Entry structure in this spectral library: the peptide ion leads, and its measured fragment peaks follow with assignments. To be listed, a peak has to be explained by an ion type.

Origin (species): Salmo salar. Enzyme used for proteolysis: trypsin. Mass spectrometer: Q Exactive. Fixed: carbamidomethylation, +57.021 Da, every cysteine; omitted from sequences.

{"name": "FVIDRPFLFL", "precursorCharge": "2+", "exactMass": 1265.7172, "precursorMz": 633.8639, "ms2": [[219.149, 830, "a2"], [247.144, 209, "b2"], [279.169, 222, "y2"], [358.212, 37, "internal-PFL"], [385.218, 125, "internal-IDR"], [631.359, 137, "b5"], [792.476, 182, "y6"], [847.480, 136, "a7"], [875.481, 199, "b7"], [889.491, 112, "y7-H2O"], [907.501, 315, "y7"], [960.566, 535, "a8"], [988.562, 395, "b8"], [1020.585, 1000, "y8"], [1119.649, 124, "y9"]]}
Estimated probability: 99%